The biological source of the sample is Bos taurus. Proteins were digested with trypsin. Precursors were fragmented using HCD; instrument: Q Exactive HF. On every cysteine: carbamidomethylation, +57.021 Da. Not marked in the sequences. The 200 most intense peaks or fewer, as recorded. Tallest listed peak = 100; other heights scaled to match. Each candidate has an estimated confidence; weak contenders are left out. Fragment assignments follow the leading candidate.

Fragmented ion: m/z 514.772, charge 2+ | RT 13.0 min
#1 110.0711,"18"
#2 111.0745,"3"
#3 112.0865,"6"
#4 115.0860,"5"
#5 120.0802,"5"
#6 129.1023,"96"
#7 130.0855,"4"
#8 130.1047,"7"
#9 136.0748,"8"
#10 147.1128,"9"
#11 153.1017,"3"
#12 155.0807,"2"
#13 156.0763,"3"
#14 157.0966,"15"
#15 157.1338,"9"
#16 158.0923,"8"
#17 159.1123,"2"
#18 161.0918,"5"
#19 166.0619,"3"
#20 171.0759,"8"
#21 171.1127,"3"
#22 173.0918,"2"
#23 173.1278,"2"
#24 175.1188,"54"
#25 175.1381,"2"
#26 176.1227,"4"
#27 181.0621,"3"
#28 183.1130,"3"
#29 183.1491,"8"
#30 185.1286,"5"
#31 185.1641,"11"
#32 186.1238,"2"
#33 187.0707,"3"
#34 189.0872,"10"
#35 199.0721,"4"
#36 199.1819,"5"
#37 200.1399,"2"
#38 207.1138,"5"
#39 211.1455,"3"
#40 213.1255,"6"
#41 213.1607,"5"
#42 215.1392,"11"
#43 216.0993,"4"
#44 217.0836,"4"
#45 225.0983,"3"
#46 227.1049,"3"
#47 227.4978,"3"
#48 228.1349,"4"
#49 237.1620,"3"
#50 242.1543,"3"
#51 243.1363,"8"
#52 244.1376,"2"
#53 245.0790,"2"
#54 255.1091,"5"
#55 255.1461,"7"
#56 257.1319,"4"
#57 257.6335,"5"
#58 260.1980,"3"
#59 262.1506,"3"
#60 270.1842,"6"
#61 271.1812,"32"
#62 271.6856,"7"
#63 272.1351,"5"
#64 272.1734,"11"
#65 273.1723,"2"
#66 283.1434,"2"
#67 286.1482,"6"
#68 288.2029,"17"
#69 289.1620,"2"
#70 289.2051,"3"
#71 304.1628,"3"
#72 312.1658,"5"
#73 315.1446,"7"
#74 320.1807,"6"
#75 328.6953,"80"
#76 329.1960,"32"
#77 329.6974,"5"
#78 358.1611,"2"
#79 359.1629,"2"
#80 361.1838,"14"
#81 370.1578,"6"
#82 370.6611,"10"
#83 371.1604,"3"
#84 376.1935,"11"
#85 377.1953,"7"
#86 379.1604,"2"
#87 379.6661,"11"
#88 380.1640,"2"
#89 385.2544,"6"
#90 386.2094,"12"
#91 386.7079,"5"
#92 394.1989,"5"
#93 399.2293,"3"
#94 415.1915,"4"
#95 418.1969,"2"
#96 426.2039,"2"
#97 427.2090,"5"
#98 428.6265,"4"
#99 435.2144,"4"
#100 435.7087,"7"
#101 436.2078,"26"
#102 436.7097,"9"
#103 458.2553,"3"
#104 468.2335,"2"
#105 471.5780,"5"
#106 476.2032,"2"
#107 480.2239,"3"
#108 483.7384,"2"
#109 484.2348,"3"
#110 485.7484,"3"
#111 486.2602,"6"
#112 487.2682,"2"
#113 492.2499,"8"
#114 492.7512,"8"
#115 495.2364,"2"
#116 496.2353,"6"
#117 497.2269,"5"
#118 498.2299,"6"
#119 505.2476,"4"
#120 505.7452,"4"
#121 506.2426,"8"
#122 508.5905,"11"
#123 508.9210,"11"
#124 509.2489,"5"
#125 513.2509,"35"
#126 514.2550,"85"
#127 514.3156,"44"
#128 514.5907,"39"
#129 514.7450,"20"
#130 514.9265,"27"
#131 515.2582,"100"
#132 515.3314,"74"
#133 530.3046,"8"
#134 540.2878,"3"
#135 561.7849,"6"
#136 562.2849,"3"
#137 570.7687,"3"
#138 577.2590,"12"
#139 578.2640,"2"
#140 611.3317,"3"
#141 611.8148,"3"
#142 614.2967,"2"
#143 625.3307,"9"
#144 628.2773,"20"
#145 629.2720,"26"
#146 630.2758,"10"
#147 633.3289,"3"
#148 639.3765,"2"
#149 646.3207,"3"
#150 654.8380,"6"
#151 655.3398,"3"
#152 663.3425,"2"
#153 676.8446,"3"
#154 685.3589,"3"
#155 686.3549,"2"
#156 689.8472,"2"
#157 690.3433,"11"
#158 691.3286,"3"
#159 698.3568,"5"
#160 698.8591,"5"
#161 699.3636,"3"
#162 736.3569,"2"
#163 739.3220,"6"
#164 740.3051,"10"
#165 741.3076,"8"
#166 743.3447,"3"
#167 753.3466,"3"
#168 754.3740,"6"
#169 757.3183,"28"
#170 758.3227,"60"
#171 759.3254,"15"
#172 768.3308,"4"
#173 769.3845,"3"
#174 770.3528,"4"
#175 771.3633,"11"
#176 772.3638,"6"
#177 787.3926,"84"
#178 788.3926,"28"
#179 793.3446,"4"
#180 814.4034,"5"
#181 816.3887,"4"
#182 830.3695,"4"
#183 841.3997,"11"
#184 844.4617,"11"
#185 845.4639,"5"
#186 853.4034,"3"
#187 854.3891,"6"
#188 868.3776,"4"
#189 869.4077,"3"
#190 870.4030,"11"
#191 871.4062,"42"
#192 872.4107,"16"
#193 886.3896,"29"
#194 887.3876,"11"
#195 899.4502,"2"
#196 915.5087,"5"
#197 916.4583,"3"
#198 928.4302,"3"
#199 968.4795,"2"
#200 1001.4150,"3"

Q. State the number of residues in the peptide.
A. It contains 9 residues.

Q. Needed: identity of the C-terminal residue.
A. Arginine [R].

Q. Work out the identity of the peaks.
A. y1 +R at 175.1188 | y2 +E at 304.1628 | y3 +G at 361.1838 | y5 +TD at 577.2590 | y6 +L at 690.3433 | y7 +P at 787.3926 | y7^2 at 394.1989 | y1-17 at 158.0923 | y2-18 at 286.1482 | y7-18 at 769.3845 | immonium R-17 at 112.0865 | y1 M+1 at 176.1227 | y5 M+1 at 578.2640 | y7 M+1 at 788.3926

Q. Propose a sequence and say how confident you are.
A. [Acetyl]-AKPLTDGER (0.99)